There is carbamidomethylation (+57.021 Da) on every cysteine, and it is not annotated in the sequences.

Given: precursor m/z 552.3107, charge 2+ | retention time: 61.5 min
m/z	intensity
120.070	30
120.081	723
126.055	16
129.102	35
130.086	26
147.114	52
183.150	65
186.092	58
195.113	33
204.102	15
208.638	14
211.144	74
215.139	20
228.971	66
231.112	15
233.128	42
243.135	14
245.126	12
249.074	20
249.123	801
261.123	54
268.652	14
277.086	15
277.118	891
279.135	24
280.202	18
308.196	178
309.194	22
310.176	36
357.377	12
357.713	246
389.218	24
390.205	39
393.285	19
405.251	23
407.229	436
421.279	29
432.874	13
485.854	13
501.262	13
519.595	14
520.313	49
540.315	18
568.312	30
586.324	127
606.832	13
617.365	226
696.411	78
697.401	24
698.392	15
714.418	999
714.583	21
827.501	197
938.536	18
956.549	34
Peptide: FELPPLPYK, confident
Molecular formula: C56H82N10O13
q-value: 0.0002
Order taken from the database: none
Annotation: 714.418 = y6+, 277.118 = b2+, 249.123 = a2+, 120.081 = Imm-F, 407.229 = y3+, 357.713 = y6++, 617.365 = y5+, 827.501 = y7+, 308.196 = int. LPP, 211.144 = int. LP, 183.150 = int. LP-CO, 261.123 = int. PY, 147.114 = y1+, 520.313 = y4+, 233.128 = int. PY-CO, 390.205 = b3+, 310.176 = y2+, 129.102 = y1-H2O+, 956.549 = y8+, 195.113 = int. PP, 568.312 = int. PPLPY, 421.279 = int. LPPL, 130.086 = y1-NH3+, 389.218 = y3-H2O+, 405.251 = int. PPLP, 215.139 = int. EL-CO, 938.536 = y8-H2O+, 243.135 = int. EL

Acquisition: Conditions of this sample: organism: Metallosphaera javensis; material: whole cells; treatment: none (host monoculture). For digestion, trypsin was used. Fragmentation by HCD; spectra measured on Orbitrap Exploris 480.